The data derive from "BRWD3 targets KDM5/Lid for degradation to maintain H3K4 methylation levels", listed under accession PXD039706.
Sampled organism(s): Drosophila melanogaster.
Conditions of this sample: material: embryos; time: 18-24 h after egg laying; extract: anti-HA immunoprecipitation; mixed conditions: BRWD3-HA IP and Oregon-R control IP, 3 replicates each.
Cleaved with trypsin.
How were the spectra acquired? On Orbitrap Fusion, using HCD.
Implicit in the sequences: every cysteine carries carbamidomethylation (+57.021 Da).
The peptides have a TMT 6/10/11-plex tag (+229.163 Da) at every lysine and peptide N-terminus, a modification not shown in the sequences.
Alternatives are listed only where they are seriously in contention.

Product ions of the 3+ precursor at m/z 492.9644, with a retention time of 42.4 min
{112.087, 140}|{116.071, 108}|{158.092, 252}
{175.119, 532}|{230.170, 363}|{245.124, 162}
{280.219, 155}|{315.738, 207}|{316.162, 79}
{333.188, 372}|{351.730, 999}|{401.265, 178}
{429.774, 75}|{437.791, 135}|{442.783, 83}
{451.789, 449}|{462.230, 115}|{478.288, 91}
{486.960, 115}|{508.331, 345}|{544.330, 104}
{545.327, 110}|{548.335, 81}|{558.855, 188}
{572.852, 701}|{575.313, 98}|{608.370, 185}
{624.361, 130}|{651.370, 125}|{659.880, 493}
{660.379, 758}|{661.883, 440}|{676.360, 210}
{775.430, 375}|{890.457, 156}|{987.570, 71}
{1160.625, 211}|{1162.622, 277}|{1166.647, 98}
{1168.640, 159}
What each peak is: 175.119 (y1) | 333.188 (y3) | 462.230 (y4) | 575.313 (y5) | 676.360 (y6) | 775.430 (y7) | 890.457 (y8) | 351.730 (b2++) | 401.265 (b3++) | 451.789 (b4++) | 508.331 (b5++) | 572.852 (b6++) | 608.370 (b7++) | 158.092 (y1-NH3) | 245.124 (y2-NH3) | 316.162 (y3-NH3) | 442.783 (b4-H2O++) | 486.960 (parent-H2O+++) | 112.087 (immonium R-NH3) | 230.170 (tag ion)
Peptide call: KDVTLEASR
Match confidence: very strong
Theoretical neutral mass: 1475.8713 Da
Precursor mass error: +0.0 ppm
Intensity explained: 60%
Backbone bonds with an ion: 8 of 8
Observed mass: 1475.871 Da
Residues whose order the peaks leave open: none